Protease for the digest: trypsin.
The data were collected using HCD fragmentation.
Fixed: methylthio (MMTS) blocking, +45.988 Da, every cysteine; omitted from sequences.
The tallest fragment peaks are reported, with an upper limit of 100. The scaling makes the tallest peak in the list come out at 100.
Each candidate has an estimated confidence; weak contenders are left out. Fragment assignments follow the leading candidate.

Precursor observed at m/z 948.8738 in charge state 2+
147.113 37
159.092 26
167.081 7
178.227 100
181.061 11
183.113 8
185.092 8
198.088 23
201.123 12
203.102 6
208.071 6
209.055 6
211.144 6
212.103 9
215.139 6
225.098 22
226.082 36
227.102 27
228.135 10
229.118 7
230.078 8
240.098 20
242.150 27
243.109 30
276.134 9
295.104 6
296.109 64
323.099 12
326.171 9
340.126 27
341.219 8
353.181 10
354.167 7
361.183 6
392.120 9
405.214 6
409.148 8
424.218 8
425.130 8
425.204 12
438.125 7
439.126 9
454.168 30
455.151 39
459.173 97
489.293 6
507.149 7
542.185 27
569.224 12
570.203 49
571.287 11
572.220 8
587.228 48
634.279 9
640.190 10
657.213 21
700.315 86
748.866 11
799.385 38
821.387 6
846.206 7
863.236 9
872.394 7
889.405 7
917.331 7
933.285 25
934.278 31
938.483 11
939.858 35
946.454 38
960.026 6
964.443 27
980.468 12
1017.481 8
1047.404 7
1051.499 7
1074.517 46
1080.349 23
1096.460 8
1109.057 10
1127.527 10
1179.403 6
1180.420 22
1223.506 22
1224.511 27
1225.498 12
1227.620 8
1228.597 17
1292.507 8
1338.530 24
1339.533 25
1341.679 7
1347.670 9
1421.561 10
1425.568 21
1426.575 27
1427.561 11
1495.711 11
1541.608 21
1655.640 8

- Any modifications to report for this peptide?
  No, none to report.

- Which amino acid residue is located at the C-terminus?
  Lysine, written K.

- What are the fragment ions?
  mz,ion
147.113,y1 +K
296.109,y2 +C
459.173,y3 +Y
587.228,y4 +Q
700.315,y5 +L
799.385,y6 +V
946.454,y7 +F
1017.481,y8 +A
1074.517,y9 +G
1223.506,y10 +C
1338.530,y11 +D
1425.568,y12 +S
243.109,b2 +QN
569.224,y4-H2O
570.203,y4-NH3
225.098,b2-H2O
226.082,b2-NH3
340.126,b3-NH3
454.168,b4-H2O
455.151,b4-NH3
542.185,b5-NH3
657.213,b6-NH3
863.236,b8-NH3
933.285,b9-H2O
1080.349,b10-H2O
1292.507,b12-H2O
939.858,precursor-H2O(2+)
230.078,internal-ND
242.150,internal-LQ
276.134,internal-GAF
341.219,internal-VLQ
405.214,internal-LQY
425.130,internal-CGAF
1224.511,y10 iso1
1339.533,y11 iso1
1426.575,y12 iso1

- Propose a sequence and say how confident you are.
  QNNDSDCGAFVLQYCK - secure, 99%

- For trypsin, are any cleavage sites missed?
  No.

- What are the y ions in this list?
  y1, y2, y3, y4, y5, y6, y7, y8, y9, y10, y11 and y12.

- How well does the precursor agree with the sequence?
  Since the calculated m/z is 948.8728, the error works out to +1.0 ppm.